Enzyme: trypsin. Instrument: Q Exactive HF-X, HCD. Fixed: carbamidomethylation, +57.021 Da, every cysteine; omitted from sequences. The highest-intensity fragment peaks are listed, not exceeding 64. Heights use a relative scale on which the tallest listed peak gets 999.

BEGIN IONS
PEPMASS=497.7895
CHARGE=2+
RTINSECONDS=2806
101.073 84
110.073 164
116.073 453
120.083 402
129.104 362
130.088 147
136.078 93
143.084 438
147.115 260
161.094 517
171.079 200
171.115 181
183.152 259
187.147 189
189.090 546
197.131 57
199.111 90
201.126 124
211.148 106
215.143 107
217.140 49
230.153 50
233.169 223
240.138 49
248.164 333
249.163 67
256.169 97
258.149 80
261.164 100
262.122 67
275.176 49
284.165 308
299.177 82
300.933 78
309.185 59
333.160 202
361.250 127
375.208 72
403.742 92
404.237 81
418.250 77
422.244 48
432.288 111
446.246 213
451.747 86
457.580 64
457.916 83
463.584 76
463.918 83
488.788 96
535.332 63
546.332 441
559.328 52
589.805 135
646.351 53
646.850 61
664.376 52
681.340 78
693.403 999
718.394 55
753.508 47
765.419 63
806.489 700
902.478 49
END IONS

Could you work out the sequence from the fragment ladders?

Taking the precursor at m/z 497.7895 with its charge of 2+, we get a neutral mass of 993.564 Da.

y ions read from the C-terminal end; the starting point is water plus a proton (19.018):
y1 147.115: +128.097 = K
y2 248.164: +101.049 = T
y3 361.250: +113.086 = L/I
y4 432.288: +71.038 = A
y5 546.332: +114.044 = N
y6 693.403: +147.071 = F
y7 806.489: +113.086 = L/I
Difference between MH+ and the last y ion: 188.08 = a gap, perhaps S + T

Sequence with mass gaps: [gap 188.08]LFNALTK. I and L are not distinguished.

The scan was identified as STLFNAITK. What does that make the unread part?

- ST: calculated 188.080, observed 188.08
Total: 993.549 Da calculated, 993.564 Da from the precursor.

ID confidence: 99%
Peak identities: 693.40 y6, 806.49 y7, 189.09 b2, 161.09 a2, 546.33 y5, 120.08 imm F, 129.10 y1-H2O, 248.16 y2, 284.17 b3-H2O, 147.12 y1, 233.17 int LF-CO, 446.25 int LFNA, 333.16 int FNA, 171.08 b2-H2O, 187.15 int TL-CO, 130.09 y1-NH3, 361.25 y3, 432.29 y4, 215.14 int TL, 261.16 int LF, 488.79 precursor-H2O²⁺, 299.18 int NAI, 375.21 int LFN, 262.12 int FN, 197.13 int TL-H2O, 230.15 y2-H2O